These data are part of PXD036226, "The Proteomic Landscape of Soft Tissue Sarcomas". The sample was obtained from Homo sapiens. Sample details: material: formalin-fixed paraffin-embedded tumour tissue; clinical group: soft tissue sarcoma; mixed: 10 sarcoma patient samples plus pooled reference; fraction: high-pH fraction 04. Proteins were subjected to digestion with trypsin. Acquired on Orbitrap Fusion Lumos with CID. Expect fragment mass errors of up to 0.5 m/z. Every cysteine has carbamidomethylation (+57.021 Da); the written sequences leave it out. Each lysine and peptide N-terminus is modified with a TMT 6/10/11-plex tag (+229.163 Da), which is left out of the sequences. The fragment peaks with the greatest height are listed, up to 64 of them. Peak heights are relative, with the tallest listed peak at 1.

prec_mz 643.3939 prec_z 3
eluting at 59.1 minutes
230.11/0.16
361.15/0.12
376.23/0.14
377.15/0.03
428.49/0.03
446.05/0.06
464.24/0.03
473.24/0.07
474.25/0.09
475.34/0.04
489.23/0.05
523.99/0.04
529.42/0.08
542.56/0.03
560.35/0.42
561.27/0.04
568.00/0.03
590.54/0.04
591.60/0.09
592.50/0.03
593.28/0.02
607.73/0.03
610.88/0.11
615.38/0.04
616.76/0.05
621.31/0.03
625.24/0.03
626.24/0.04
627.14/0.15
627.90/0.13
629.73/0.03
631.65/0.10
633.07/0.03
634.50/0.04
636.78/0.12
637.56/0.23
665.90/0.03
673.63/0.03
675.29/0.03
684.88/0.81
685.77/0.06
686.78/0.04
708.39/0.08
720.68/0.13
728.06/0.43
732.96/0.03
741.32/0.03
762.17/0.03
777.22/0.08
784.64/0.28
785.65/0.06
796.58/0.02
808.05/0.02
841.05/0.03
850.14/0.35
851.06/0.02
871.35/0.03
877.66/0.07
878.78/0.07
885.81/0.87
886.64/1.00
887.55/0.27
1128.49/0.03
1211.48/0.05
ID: no peptide assigned